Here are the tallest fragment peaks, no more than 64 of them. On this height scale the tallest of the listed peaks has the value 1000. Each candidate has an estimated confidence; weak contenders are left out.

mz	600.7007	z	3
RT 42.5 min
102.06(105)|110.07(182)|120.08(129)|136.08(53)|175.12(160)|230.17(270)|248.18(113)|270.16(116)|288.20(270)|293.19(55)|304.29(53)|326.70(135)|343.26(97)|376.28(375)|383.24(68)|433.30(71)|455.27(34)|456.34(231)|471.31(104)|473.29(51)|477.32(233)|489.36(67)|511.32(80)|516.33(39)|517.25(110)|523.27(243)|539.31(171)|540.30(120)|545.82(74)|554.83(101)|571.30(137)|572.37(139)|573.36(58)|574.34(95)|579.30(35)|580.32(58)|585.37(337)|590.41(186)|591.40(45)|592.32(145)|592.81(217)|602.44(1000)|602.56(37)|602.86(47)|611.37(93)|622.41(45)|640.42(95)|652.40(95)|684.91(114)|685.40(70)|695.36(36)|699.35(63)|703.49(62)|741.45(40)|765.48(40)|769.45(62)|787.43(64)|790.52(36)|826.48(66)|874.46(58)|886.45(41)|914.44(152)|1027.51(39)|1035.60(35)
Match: [+229.1629]-ATHIIMNSLITK[+229.1629] (99%)
PTMs: a TMT 6/10/11-plex tag on the N-terminus and a TMT 6/10/11-plex tag on K12
Monoisotopic mass: 1799.0745 Da
Error: +3.2 ppm
Share of listed intensity explained: 29%
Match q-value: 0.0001
Interpreted peaks: immonium H 110.07 | whole tag 230.17 | b3(2+) 270.16 | b4(2+) 326.70 | y1 376.28 | b5(2+) 383.24 | y2 477.32 | a3 511.32 | b3 539.31 | b8-H2O(2+) 540.30 | y3 590.41 | b4 652.40 | y4 703.49 | y11-H2O(2+) 741.45 | b5 765.48 | y5 790.52 | y7 1035.60
Likely interfering peptide: [+229.1629]-LLPSEGTSSDPVTLR (3+, m/z 601.00): y1 175.12 | y2 288.20 | b2 456.34 | y5 585.37 | b4 640.42 | y7 787.43 | y8 874.46

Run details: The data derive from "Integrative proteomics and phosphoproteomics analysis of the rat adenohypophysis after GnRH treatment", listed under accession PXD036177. The specimen is from Rattus norvegicus. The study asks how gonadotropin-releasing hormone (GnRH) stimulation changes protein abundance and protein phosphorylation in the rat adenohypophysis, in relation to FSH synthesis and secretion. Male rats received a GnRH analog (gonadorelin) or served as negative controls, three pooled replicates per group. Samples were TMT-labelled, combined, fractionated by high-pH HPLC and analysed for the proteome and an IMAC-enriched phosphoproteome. The protein sample was treated with trypsin for digestion. Peptides were fragmented with HCD and the spectra were recorded on Q Exactive HF.